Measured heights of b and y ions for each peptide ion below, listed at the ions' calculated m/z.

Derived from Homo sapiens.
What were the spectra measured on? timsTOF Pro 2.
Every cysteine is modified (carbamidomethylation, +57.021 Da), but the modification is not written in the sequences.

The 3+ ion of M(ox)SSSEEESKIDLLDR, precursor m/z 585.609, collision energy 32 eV
235.075: 80% (b2), 403.230: 96% (y3), 409.139: 62% (b4), 436.764: 26% (y7(2+)), 480.280: 61% (y8(2+)), 516.314: 62% (y4), 538.181: 55% (b5), 544.801: 60% (y9(2+)), 609.322: 80% (y10(2+)), 620.256: 71% (b11(2+)),
631.341: 62% (y5), 673.844: 73% (y11(2+)), 717.360: 75% (y12(2+)), 744.425: 100% (y6), 760.876: 82% (y13(2+)), 796.267: 71% (b7), 804.392: 66% (y14(2+)), 872.520: 62% (y7), 883.299: 50% (b8), 959.552: 39% (y8),
1088.595: 35% (y9), 1217.637: 34% (y10)

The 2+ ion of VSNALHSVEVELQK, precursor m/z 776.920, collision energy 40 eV
301.151: 92% (b3), 372.188: 62% (b4), 388.255: 59% (y3), 616.366: 90% (y5), 622.331: 19% (b6), 709.363: 100% (b7), 745.409: 39% (y6), 808.431: 58% (b8), 931.509: 85% (y8), 937.474: 85% (b9),
1068.568: 25% (y9), 1165.585: 48% (b11)

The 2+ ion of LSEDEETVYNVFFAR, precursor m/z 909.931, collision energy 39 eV
246.156: 100% (y2), 445.193: 74% (b4), 540.293: 99% (y4), 574.235: 73% (b5), 639.361: 51% (y5), 703.278: 76% (b6), 753.404: 71% (y6), 804.326: 86% (b7), 903.394: 24% (b8), 916.468: 99% (y7),
1015.536: 62% (y8), 1066.458: 61% (b9), 1116.584: 21% (y9), 1245.626: 75% (y10), 1279.569: 49% (b11), 1489.696: 16% (y12), 1573.706: 36% (b13)

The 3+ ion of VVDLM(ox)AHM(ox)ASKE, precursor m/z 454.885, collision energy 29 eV
276.155: 28% (y2), 363.187: 100% (y3), 395.182: 38% (y7(2+)), 434.225: 23% (y4), 525.241: 46% (y9(2+)), 581.260: 38% (y5), 582.755: 37% (y10(2+)), 632.289: 28% (y11(2+)), 718.319: 23% (y6), 782.387: 32% (b7),
789.356: 23% (y7), 936.391: 30% (y8), 1000.459: 22% (b9), 1049.475: 23% (y9)